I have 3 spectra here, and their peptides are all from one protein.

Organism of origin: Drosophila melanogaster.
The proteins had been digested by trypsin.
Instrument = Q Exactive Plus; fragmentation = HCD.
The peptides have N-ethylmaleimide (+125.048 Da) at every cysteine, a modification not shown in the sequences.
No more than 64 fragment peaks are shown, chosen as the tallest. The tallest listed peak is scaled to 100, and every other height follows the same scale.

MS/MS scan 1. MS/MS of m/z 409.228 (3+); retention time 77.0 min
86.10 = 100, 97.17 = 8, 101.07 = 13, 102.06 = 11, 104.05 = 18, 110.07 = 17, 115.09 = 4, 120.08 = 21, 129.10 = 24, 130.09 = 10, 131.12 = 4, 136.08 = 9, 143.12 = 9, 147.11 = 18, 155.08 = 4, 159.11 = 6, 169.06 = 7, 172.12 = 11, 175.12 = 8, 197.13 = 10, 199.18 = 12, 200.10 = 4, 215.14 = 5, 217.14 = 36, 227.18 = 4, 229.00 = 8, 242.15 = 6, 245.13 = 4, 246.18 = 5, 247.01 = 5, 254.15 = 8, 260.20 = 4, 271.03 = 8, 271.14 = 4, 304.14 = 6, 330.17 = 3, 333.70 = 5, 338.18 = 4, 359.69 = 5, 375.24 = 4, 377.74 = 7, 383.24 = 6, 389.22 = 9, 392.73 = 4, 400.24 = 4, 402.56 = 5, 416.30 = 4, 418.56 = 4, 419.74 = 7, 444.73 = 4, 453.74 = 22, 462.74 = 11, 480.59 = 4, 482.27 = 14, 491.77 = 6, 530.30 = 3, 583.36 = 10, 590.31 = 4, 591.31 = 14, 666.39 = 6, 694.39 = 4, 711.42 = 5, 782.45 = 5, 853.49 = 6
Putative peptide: MLQAAQSIHVK
Posterior probability: 0.99
Ions assigned:
mz,ion
86.10,imm(L/I)
101.07,imm(Q)
104.05,imm(M)
110.07,imm(H)
129.10,y1-H2O
130.09,y1-NH3
147.11,y1
200.10,internal-QA
217.14,a2
242.15,internal-LQ
245.13,b2
246.18,y2
271.14,internal-QAA
338.18,internal-SIH
383.24,y3
482.27,y9-H2O++
583.36,y5
694.39,y6-NH3
711.42,y6
782.45,y7
853.49,y8

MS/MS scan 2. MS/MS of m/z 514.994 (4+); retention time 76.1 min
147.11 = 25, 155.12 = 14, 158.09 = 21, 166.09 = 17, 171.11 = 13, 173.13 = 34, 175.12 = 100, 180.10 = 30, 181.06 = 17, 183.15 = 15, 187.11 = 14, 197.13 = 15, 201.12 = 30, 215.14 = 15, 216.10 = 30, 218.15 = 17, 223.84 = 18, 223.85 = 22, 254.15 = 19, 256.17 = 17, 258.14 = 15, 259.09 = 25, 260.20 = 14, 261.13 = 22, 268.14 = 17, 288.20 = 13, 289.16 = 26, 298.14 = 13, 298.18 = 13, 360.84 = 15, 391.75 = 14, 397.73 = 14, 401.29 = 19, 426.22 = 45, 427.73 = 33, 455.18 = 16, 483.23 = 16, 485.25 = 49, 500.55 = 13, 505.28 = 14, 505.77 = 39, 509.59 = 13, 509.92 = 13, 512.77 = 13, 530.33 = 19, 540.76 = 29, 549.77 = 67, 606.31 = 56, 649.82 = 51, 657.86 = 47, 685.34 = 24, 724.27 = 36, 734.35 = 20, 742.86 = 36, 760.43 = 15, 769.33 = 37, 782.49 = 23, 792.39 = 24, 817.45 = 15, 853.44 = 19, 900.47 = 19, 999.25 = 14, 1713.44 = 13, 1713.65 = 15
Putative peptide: SQEEVDASLEDSVNKHGGR
Posterior probability: 0.99
Ions assigned:
mz,ion
158.09,y1-NH3
175.12,y1
216.10,b2
289.16,y3
426.22,y4
427.73,y8++
485.25,y9++
540.76,y10-H2O++
549.77,y10++
606.31,y11++
649.82,y12++
685.34,y13++
734.35,y14-NH3++
742.86,y14++
792.39,y15++

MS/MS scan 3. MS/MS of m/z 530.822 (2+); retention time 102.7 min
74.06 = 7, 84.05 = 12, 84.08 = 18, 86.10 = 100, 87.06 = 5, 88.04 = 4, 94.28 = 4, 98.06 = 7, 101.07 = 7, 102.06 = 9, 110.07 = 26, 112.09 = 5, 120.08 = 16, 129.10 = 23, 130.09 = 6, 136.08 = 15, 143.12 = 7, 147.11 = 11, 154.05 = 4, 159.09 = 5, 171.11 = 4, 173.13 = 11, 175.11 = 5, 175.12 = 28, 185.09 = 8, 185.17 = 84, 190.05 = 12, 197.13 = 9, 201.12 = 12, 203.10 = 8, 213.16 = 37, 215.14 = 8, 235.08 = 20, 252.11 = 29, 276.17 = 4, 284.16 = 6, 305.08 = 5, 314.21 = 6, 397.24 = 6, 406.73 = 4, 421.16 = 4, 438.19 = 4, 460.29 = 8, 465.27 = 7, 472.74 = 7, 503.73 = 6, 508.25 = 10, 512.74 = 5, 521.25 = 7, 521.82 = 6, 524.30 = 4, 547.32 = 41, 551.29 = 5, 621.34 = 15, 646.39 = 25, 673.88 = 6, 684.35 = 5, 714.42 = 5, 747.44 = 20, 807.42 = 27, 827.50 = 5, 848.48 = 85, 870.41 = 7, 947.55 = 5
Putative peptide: LVTTVSALTR
Posterior probability: 0.99
Ions assigned:
mz,ion
74.06,imm(T)
86.10,imm(L/I)
112.09,imm(R-NH3)
173.13,internal-VT-CO
175.11,internal-TT-CO
175.12,y1
185.09,internal-TT-H2O
185.17,a2
197.13,internal-LT-H2O
201.12,internal-VT
203.10,internal-TT
213.16,b2
215.14,internal-LT
276.17,y2
314.21,b3
397.24,b4-H2O
460.29,y4
465.27,y9-H2O++
521.82,parent-H2O++
547.32,y5
646.39,y6
747.44,y7
848.48,y8
947.55,y9

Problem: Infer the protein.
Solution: Nibrin (nbs, Q9VT40).

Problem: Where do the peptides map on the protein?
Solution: LVTTVSALTR (110-119), MLQAAQSIHVK (177-187), SQEEVDASLEDSVNKHGGR (766-784).

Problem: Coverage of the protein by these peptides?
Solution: The sequence coverage is 40 of 818 residues, equal to 5%.